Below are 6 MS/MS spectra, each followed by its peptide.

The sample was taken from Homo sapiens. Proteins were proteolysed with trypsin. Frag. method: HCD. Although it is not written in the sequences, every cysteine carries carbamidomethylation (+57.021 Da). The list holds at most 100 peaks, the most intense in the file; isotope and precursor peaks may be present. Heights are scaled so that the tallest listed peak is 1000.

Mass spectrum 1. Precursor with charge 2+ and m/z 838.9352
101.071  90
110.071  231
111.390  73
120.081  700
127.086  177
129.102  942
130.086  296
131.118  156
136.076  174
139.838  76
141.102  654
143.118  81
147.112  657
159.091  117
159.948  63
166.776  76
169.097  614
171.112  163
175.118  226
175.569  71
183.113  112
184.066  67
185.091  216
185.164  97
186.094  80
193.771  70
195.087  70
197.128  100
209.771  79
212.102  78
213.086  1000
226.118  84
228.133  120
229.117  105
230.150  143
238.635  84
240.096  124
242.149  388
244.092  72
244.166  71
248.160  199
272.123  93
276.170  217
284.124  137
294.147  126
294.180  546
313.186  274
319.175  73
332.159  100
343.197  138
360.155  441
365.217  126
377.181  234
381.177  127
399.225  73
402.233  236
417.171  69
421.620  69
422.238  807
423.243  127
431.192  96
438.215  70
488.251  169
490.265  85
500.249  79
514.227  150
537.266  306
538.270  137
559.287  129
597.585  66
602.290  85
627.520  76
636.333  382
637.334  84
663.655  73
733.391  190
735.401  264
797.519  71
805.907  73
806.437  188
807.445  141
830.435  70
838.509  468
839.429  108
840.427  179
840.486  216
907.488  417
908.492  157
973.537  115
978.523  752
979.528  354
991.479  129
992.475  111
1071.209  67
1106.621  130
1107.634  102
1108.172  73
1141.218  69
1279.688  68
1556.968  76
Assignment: [Carbamyl]-PAPDFKATAVVDGAFK, 0.99
PTMs: carbamylation on the N-terminus
Calculated monoisotopic mass: 1675.8570 Da
Cleavages seen: 12 of 15
Organism: Homo sapiens
Peak identities: 129.102: y1-H2O, 422.238: y4, 978.523: y10, 120.081: F immonium, 147.112: y1, 294.180: y2, 360.155: internal-PDF, 907.488: y9, 636.333: y6, 979.528: y10 isotope, 537.266: y5, 130.086: y1-NH3, 735.401: y7, 276.170: y2-H2O, 733.391: y14++, 806.437: y8, 488.251: internal-PDFK, 908.492: y9 isotope, 807.445: y8 isotope, 343.197: internal-ATAV, 284.124: internal-APD, 538.270: y5 isotope, 1106.621: y11, 559.287: internal-PDFKA, 423.243: y4 isotope, 365.217: y3, 1107.634: y11 isotope, 431.192: internal-APDF, 272.123: internal-VDG, 637.334: y6 isotope, 212.102: b2, 244.092: internal-DGA

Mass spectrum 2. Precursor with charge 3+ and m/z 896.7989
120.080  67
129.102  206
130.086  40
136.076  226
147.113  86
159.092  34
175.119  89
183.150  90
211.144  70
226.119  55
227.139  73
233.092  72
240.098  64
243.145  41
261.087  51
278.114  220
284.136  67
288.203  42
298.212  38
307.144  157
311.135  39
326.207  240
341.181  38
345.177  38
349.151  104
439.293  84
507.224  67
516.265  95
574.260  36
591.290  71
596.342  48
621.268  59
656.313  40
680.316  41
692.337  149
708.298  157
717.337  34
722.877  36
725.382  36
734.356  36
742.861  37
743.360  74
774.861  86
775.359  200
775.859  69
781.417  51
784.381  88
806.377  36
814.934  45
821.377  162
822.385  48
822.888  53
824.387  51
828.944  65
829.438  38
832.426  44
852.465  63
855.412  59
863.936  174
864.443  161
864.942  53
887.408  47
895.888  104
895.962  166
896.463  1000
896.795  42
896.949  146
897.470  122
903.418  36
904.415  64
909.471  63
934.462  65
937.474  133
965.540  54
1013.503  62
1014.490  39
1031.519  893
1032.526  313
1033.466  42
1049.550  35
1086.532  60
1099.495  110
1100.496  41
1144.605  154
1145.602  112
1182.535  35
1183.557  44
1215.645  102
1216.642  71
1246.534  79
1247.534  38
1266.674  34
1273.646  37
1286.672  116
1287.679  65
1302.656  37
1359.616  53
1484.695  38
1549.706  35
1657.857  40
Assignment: YNANKTPDKLQQAALPLLSNAECK with an M+1 precursor, 0.90
PTMs: only the fixed ones
Calculated monoisotopic mass: 2686.3749 Da
Cleavages seen: 17 of 23
Peak identities: 896.463: parent+++, 1031.519: y9, 1032.526: y9 isotope, 136.076: Y immonium, 278.114: b2, 129.102: y1-H2O, 821.377: y7, 708.298: y6, 307.144: y2, 1144.605: y10, 692.337: b6, 1286.672: y12, 1145.602: y10 isotope, 349.151: b3, 1215.645: y11, 516.265: y9++, 183.150: internal-LP-CO, 147.113: y1, 591.290: b5, 1216.642: y11 isotope, 211.144: internal-LP, 507.224: y4, 1287.679: y12 isotope, 934.462: y8, 828.944: b15++, 904.415: b8, 1013.503: y9-H2O, 621.268: y5, 261.087: b2-NH3, 596.342: internal-PLLSNA, 822.385: y7 isotope, 896.795: parent+++ isotope, 243.145: internal-NK, 130.086: y1-NH3, 311.135: y5++, 1014.490: b9-H2O, 829.438: b15++ isotope, 341.181: internal-PDK, 1273.646: b11, 574.260: b5-NH3

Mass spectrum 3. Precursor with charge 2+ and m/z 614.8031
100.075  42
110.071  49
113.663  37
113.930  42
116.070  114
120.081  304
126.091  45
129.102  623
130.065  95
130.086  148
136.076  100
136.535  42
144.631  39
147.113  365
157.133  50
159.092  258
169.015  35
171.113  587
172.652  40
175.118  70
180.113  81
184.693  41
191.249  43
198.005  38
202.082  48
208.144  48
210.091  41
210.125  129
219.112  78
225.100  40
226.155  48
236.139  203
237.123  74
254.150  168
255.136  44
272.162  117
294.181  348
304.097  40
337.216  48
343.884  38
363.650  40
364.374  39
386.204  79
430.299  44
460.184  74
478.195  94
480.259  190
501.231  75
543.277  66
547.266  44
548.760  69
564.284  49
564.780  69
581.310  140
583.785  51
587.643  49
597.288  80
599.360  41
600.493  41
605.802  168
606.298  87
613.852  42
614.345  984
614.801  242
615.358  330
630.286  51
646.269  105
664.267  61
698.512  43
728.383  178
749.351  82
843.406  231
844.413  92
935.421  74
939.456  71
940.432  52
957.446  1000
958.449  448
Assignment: [Acetyl]-TKNDFTWFK, 0.99
PTMs: acetylation on the N-terminus
Calculated monoisotopic mass: 1227.5924 Da
Cleavages seen: 8 of 8
Organism: Homo sapiens
Peak identities: 957.446: y7, 129.102: y1-H2O, 958.449: y7 isotope, 147.113: y1, 294.181: y2, 120.081: F immonium, 159.092: W immonium, 614.801: parent++, 843.406: y6, 480.259: y3, 728.383: y5, 254.150: b2-H2O, 605.802: parent-H2O++, 130.086: y1-NH3, 581.310: y4, 272.162: b2, 116.070: a1, 478.195: internal-NDFT, 844.413: y6 isotope, 606.298: parent-H2O++ isotope, 749.351: b6, 386.204: b3, 501.231: b4, 935.421: b7, 939.456: y7-H2O, 543.277: y8++, 940.432: y7-NH3, 630.286: b5-H2O, 564.284: y4-NH3, 255.136: b2-NH3

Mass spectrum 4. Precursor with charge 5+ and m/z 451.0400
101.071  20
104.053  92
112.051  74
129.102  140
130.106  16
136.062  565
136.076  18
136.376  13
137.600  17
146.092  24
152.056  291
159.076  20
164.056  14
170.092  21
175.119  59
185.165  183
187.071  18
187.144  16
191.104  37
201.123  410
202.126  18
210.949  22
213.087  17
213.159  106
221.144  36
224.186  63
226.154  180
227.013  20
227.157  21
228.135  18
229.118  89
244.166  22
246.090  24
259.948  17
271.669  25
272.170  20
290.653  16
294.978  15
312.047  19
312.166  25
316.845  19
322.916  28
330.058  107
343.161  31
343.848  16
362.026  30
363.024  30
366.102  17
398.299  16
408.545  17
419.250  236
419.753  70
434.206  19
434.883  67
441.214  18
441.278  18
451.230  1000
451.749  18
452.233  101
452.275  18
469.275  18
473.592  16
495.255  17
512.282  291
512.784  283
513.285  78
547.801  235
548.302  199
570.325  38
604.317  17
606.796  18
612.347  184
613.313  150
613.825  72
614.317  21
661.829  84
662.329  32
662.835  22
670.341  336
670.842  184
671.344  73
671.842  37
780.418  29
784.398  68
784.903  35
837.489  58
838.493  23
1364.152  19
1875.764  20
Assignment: VLAGQTLDINMAGEPKPDRPK with an M+1 precursor, 0.85; or VLAGQ[Deamidated]TLDINMAGEPKPDRPK, 0.05
Deamidation and a 13C precursor both add about 1 Da.
PTMs: none
Calculated monoisotopic mass: 2249.1838 Da
Cleavages seen: 11 of 20
Organism: Homo sapiens
Peak identities (best match): 201.123: internal-LD-CO, 670.341: y12++, 512.282: y9++, 512.784: y9++ isotope, 419.250: y7++, 547.801: y10++, 548.302: y10++ isotope, 670.842: y12++ isotope, 612.347: y5, 185.165: a2, 226.154: y2-H2O, 613.313: y11++, 129.102: y1-H2O, 213.159: b2, 104.053: M immonium, 229.118: internal-LD, 661.829: y12-NH3++, 513.285: y9++ 2nd isotope, 671.344: y12++ 2nd isotope, 419.753: y7++ isotope, 784.398: y14++, 837.489: y7, 570.325: b6, 671.842: y12++ 3rd isotope, 784.903: y14++ isotope, 662.329: y12-NH3++ isotope, 343.161: internal-DIN, 780.418: b8-H2O, 246.090: internal-NM, 838.493: y7 isotope, 244.166: y2, 662.835: y12-NH3++ 2nd isotope, 227.157: y2-H2O isotope, 101.071: Q immonium, 159.076: internal-GE-CO, 441.278: a5, 202.126: internal-LD-CO isotope, 228.135: internal-IN, 187.071: internal-GE, 469.275: b5, 604.317: y11-H2O++, 213.087: internal-PD, 130.106: y1-H2O isotope

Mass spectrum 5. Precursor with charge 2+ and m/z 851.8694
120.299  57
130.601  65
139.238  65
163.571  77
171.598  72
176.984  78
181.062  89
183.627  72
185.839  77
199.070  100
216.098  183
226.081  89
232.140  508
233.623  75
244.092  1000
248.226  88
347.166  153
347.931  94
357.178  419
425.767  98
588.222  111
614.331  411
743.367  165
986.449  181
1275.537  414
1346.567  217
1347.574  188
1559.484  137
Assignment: NELACEQDEGPLDGR, 0.99
PTMs: only the fixed ones
Calculated monoisotopic mass: 1701.7264 Da
Cleavages seen: 8 of 14
Organism: Homo sapiens
Peak identities: 244.092: b2, 232.140: y2, 357.178: b3, 1275.537: y11, 614.331: y6, 1346.567: y12, 1347.574: y12 isotope, 216.098: a2, 986.449: y9, 743.367: y7, 347.166: y3, 226.081: b2-H2O

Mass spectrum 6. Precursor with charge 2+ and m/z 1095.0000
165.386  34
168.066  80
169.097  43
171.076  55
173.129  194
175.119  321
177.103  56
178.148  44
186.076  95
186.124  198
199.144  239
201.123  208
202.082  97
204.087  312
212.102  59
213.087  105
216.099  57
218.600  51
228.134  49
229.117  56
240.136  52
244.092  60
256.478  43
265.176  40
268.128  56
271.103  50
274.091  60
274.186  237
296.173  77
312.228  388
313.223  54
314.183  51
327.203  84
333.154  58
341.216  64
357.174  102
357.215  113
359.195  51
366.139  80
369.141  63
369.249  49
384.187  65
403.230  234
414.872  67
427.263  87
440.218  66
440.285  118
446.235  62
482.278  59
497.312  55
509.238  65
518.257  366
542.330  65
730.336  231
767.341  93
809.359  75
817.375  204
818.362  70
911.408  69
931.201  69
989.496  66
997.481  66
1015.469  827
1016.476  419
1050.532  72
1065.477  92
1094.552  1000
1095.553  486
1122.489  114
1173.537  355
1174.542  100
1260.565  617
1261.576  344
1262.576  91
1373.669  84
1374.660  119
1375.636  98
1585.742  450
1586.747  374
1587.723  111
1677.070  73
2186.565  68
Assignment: SLSNSN[Deamidated]PDISGTPTSPDDEVR, 0.85; or SLSNSNPDISGTPTSPDDEVR with an M+1 precursor, 0.10
PTMs: deamidation on N6
Calculated monoisotopic mass: 2187.9768 Da
Cleavages seen: 11 of 20
Organism: Homo sapiens
Peak identities (best match): 1015.469: y9, 1260.565: y12, 1585.742: y15, 1016.476: y9 isotope, 1586.747: y15 isotope, 518.257: y4, 1173.537: y11, 1261.576: y12 isotope, 175.119: y1, 274.186: y2, 403.230: y3, 730.336: y6, 201.123: b2, 817.375: y7, 173.129: a2, 213.087: internal-N[Deamidated]P, 357.174: internal-GTPT, 1174.542: y11 isotope, 202.082: internal-SN, 1262.576: y12 2nd isotope, 911.408: b9-H2O, 384.187: b4-H2O, 229.117: internal-DI, 359.195: internal-ISGT